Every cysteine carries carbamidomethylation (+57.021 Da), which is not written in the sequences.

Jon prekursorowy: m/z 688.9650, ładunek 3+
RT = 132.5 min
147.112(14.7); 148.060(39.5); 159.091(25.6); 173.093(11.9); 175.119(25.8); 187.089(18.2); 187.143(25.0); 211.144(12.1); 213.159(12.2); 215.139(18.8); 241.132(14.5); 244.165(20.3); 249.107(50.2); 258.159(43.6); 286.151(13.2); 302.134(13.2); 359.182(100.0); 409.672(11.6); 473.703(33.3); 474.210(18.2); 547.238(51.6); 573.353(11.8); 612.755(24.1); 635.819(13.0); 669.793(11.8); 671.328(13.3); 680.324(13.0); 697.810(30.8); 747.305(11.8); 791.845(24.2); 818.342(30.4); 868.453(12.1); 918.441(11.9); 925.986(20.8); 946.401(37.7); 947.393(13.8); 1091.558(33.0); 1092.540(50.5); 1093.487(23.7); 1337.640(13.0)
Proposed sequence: EHHDDLAQFMLGMGYATE (confidence 0.99)
Mods: none
Mass error: +0.7 ppm
Backbone bonds with an ion: 9 of 17
Neutral mass: 2063.873 Da
Labelled peaks: {"y_1": 148.060, "y_2": 249.107, "b_6": 747.305, "b_7": 818.342, "b_7²⁺": 409.672, "b_8": 946.401, "b_8²⁺": 473.703, "b_9²⁺": 547.238, "b_10²⁺": 612.755, "b_12²⁺": 697.810, "b_14²⁺": 791.845, "y_3-H2O": 302.134}

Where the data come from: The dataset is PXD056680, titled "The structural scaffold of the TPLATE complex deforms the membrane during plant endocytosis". Sampled organism(s): Arabidopsis thaliana. The enzyme used for digestion was trypsin.